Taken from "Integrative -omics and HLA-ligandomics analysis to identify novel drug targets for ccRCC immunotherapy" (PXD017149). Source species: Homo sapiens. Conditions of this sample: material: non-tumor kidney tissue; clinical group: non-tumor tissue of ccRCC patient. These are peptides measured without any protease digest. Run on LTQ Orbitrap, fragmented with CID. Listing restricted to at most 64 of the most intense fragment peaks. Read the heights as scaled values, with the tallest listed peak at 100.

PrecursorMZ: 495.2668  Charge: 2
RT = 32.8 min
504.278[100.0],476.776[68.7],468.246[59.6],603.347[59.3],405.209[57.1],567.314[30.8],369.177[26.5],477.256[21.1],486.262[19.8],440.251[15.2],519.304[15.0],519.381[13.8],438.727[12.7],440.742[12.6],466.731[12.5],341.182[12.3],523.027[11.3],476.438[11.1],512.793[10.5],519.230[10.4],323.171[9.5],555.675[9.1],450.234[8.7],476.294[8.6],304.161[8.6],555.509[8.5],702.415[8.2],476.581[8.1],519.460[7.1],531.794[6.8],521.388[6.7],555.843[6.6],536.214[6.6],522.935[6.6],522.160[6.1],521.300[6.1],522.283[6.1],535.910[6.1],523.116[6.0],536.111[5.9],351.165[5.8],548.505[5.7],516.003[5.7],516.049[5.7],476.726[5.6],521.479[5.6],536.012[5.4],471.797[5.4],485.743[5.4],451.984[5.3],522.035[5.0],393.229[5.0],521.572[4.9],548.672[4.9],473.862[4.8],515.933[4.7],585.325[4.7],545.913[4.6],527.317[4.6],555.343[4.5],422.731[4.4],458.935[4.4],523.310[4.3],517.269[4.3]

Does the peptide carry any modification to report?
No, there is none to report.

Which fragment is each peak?
- 504.278: y4
- 468.246: b5-H2O
- 603.347: y5
- 405.209: y3
- 567.314: b6-H2O
- 369.177: b4-H2O
- 486.262: b5
- 304.161: y2
- 702.415: y6
- 393.229: y7-H2O^2
- 585.325: b6

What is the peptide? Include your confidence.
EGTVVVTER
Assignment confidence: firm, 99%

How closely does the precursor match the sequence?
Since the calculated m/z is 495.2667, the error works out to +0.1 ppm.